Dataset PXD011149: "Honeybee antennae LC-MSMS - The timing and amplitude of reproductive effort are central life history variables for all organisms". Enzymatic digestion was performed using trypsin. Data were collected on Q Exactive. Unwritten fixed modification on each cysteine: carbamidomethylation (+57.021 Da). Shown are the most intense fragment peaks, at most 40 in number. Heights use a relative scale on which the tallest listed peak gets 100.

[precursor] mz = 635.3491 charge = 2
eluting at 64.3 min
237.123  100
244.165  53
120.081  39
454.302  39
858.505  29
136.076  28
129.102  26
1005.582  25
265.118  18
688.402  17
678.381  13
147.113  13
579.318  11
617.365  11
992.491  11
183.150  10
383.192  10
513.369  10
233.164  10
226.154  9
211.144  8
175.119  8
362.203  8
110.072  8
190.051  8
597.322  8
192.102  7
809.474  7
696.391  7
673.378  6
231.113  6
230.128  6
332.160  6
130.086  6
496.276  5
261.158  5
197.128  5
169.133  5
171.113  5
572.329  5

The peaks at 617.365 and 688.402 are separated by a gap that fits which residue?
A difference of 71.037 is observed; it matches alanine (A), residue mass 71.037.

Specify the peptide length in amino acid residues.
11 residues long.

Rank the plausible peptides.
TYFGIAYPLPK - 0.99

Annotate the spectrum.
| m/z | ion |
|---|---|
| 147.113 | y1+ |
| 244.165 | y2+ |
| 454.302 | y4+ |
| 617.365 | y5+ |
| 688.402 | y6+ |
| 858.505 | y8+ |
| 1005.582 | y9+ |
| 265.118 | b2+ |
| 129.102 | y1-H2O+ |
| 130.086 | y1-NH3+ |
| 226.154 | y2-H2O+ |
| 237.123 | a2+ |
| 171.113 | int(GI) |
| 183.150 | int(PL-CO) |
| 211.144 | int(PL) |
| 332.160 | int(AYP) |
| 120.081 | imm F |
| 136.076 | imm Y |

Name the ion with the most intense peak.
The ion observed at m/z 237.123 is a2+. It represents the first 2 residues (TY), charge 1+, minus CO.

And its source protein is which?
Aminopeptidase (410769, A0A7M7R8B2), residues 250 to 260.

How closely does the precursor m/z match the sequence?
The calculated m/z is 635.3475, so the error is +2.5 ppm.